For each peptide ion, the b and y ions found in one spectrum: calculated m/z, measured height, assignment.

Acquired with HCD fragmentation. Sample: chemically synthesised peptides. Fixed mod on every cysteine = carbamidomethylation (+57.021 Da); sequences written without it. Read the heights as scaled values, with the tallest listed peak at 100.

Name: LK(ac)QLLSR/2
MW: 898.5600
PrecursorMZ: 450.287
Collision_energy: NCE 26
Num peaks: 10
175.119 3 y1
262.151 10 y2
284.197 35 b2
375.235 12 y3
393.745 21 y6^2+
412.255 9 b3
488.319 24 y4
525.340 4 b4
616.378 100 y5
786.483 18 y6

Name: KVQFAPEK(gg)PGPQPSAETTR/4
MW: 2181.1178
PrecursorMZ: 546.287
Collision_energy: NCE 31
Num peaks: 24
175.119 3 y1
228.171 1 b2
276.167 2 y2
287.671 3 b5^2+
356.229 12 b3
377.214 12 y3
381.193 42 y7^2+
493.749 4 y9^2+
503.298 32 b4
506.257 16 y4
521.788 6 b8^2+
570.786 29 y11^2+
574.335 45 b5
577.294 31 y5
598.825 7 b10^2+
664.326 28 y6
691.855 5 y12^2+
711.380 12 b12^2+
761.379 100 y7
800.430 8 b7
804.902 10 y14^2+
889.437 2 y8
1042.568 5 b8
1140.564 7 y11

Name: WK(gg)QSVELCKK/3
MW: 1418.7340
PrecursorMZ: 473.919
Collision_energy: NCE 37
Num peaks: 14
147.113 56 y1
215.116 8 b2^2+
274.665 10 y4^2+
275.208 50 y2
372.195 11 b5^2+
429.224 25 b2
435.238 76 y3
548.323 74 y4
557.283 24 b3
617.335 11 y9^2+
644.315 23 b4
677.365 100 y5
776.433 26 y6
863.466 30 y7

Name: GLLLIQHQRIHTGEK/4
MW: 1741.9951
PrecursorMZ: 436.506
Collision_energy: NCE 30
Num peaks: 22
147.113 14 y1
171.113 24 b2
276.155 1 y2
284.197 6 b3
333.177 6 y3
369.200 3 y9^3+
411.886 3 y10^3+
420.738 3 y7^2+
434.225 12 y4
449.581 23 y11^3+
484.767 12 y8^2+
487.276 29 y12^3+
524.970 20 y13^3+
553.297 49 y9^2+
571.283 4 y5
617.326 57 y10^2+
673.868 100 y11^2+
684.367 1 y6
730.410 34 y12^2+
840.469 3 y7
968.527 4 y8
1105.586 4 y9

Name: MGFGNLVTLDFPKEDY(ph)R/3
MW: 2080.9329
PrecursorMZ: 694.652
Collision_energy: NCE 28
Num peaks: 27
175.119 3 y1
189.069 29 b2
336.138 13 b3
393.159 3 b4
418.149 51 y2
444.187 16 y6^2+
507.202 4 b5
517.721 21 y7^2+
533.176 2 y3
575.234 13 y8^2+
620.286 7 b6
631.776 20 y9^2+
662.218 3 y4
682.300 80 y10^2+
731.834 100 y11^2+
788.376 37 y12^2+
790.313 3 y5
845.398 31 y13^2+
873.909 86 y14^2+
887.366 45 y6
947.443 29 y15^2+
975.953 67 y16^2+
1034.434 24 y7
1149.461 22 y8
1262.545 8 y9
1363.593 27 y10
1462.661 7 y11

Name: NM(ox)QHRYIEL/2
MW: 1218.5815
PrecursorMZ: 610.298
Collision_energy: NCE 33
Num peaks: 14
132.102 22 y1
261.145 16 y2
262.086 42 b2
342.156 51 b5^2+
423.687 100 b6^2+
480.229 45 b7^2+
527.203 17 b4
544.751 75 b8^2+
553.277 20 y8^2+
683.304 14 b5
693.393 50 y5
830.452 97 y6
846.368 21 b6
958.510 72 y7

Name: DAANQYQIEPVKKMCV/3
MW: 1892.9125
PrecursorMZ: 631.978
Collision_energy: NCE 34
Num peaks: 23
118.086 4 y1
187.071 100 b2
258.108 19 b3
269.130 1 y4^2+
278.117 24 y2
409.157 6 y3
431.238 21 y7^2+
495.759 3 y8^2+
500.210 3 b5
537.252 18 y4
552.301 6 y9^2+
616.331 6 y10^2+
663.273 1 b6
665.347 15 y5
697.862 13 y11^2+
761.891 2 y12^2+
764.416 3 y6
818.913 4 y13^2+
854.431 3 y14^2+
861.469 27 y7
990.511 8 y8
1103.595 6 y9
1231.654 2 y10

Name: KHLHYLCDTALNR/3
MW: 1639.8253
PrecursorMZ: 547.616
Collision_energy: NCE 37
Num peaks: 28
175.119 34 y1
258.656 6 b4^2+
266.161 12 b2
287.669 1 y5^2+
289.162 19 y2
340.187 23 b5^2+
379.245 12 b3
396.729 15 b6^2+
402.246 42 y3
425.198 4 y7^2+
473.283 63 y4
476.745 2 b7^2+
516.304 20 b4
534.258 6 b8^2+
574.331 100 y5
584.782 2 b9^2+
631.801 16 y10^2+
679.367 17 b5
688.343 3 y11^2+
689.358 70 y6
756.872 3 y12^2+
792.452 8 b6
849.388 98 y7
962.472 39 y8
1067.509 2 b8
1125.536 32 y9
1262.595 11 y10
1375.679 1 y11